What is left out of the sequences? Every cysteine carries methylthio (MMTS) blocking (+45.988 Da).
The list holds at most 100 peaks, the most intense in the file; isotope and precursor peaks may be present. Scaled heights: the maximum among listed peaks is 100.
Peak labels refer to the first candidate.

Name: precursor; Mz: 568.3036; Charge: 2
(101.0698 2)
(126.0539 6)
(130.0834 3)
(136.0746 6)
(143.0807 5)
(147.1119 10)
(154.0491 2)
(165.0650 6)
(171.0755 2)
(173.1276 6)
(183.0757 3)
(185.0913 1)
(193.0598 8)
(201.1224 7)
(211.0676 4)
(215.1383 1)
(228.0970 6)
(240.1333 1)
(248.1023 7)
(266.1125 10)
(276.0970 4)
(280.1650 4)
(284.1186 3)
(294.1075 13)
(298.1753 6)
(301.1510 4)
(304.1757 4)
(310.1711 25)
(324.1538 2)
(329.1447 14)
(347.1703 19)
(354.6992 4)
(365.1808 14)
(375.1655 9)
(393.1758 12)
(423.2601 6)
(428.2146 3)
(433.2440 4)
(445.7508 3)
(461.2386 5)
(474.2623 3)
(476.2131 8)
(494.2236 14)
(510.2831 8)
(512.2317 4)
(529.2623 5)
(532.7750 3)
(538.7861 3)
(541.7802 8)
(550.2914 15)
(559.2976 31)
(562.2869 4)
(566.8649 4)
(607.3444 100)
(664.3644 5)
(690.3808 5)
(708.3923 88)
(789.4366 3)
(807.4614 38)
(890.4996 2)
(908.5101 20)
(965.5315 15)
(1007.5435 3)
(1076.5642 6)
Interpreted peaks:
* 147.1119 = y(1)
* 310.1711 = y(2)
* 423.2601 = y(3)
* 510.2831 = y(4)
* 607.3444 = y(5)
* 304.1757 = y(5)(2+)
* 708.3923 = y(6)
* 354.6992 = y(6)(2+)
* 807.4614 = y(7)
* 908.5101 = y(8)
* 965.5315 = y(9)
* 171.0755 = b(1)
* 228.0970 = b(2)
* 329.1447 = b(3)
* 428.2146 = b(4)
* 529.2623 = b(5)
* 690.3808 = y(6)-H2O
* 789.4366 = y(7)-H2O
* 890.4996 = y(8)-H2O
* 445.7508 = y(8)-H2O(2+)
* 474.2623 = y(9)-H2O(2+)
* 211.0676 = b(2)-NH3
* 512.2317 = b(5)-NH3
* 143.0807 = a(1)
* 301.1510 = a(3)
* 559.2976 = parent-H2O(2+)
* 173.1276 = TV-CO internal
* 185.0913 = PS internal
* 201.1224 = TV internal
* 280.1650 = VTP-H2O internal
* 298.1753 = VTP internal
* 461.2386 = PSLY internal
* 101.0698 = imm Q
* 136.0746 = imm Y
Best match: [Acetyl]-QGTVTPSLYK (prob. 90%)
Mods: acetylation on the N-terminus
Precursor error: +0.5 ppm
Explained intensity: 69%
Bonds covered: 9 of 9

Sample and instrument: The sample was taken from Paramecium triaurelia. Sample details: strain: 51; material: whole cells; time: about 1.5 h before onset of autogamy; extract: anti-FLAG immunoprecipitation. The proteins had been digested by trypsin. The instrument was LTQ Orbitrap Elite.